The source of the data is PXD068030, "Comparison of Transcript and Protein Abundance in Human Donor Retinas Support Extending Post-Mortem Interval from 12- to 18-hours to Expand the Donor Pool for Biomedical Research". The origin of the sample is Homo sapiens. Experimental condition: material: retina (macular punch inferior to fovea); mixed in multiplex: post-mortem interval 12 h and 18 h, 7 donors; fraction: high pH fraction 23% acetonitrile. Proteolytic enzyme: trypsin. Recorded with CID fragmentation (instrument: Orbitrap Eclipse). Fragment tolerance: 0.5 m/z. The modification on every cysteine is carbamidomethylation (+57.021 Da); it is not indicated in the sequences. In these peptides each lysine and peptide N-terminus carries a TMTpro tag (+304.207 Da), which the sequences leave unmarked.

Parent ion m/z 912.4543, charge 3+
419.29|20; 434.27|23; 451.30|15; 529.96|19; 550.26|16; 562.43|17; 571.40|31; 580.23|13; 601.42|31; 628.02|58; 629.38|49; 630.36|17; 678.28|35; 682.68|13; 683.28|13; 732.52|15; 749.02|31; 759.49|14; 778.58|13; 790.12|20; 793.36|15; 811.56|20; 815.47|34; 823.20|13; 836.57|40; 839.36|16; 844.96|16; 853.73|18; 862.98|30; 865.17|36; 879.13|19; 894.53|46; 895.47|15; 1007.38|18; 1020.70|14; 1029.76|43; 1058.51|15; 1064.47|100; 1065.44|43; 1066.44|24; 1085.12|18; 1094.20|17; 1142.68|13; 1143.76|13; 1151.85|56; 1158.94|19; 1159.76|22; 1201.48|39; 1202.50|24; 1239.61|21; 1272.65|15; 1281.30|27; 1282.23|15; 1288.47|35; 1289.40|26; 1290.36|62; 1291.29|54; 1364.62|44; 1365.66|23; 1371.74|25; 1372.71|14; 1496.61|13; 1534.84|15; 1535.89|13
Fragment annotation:
| m/z | ion |
|---|---|
| 419.29 | b1 |
| 434.27 | y3 |
| 529.96 | b6(2+) |
| 601.42 | a3 or y10(2+) |
| 629.38 | b3 |
| 630.36 | b3 isotope |
| 678.28 | y5 |
| 682.68 | y11(2+) |
| 732.52 | y12(2+) |
| 793.36 | y6 |
| 815.47 | b4 |
| 836.57 | b11(2+) |
| 839.36 | y14(2+) |
| 865.17 | b12(2+) |
| 894.53 | y7 |
| 895.47 | y7 isotope |
| 1007.38 | y8 |
| 1020.70 | b15-18(2+) |
| 1029.76 | b15(2+) |
| 1058.51 | b6 |
| 1064.47 | y9 |
| 1065.44 | y9 isotope |
| 1085.12 | b16-18(2+) |
| 1094.20 | b16(2+) |
| 1142.68 | b17-18(2+) or b7-17 |
| 1151.85 | b17(2+) |
| 1158.94 | y19(2+) |
| 1201.48 | y10 |
| 1202.50 | y10 isotope |
| 1272.65 | b8 |
| 1281.30 | b19(2+) |
| 1364.62 | y11 |
| 1365.66 | y11 isotope |
| 1371.74 | b9 |
| 1372.71 | b9 isotope |
| 1534.84 | b10 |
| 1535.89 | b10 isotope |
Proposed peptides:
#1 NPIWNETLVYHGITDEDMQR	secure, 99%
Molecular formula: C114[13C]7H184N30[15N]2O38S
Monoisotopic mass: 2734.3346 Da
Precursor error: +2.4 ppm
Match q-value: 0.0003
Source protein: Rabphilin-3A (RPH3A, Q9Y2J0)
Location: 456-475
Taxon: Homo sapiens
Precursor neutral mass: 2734.341 Da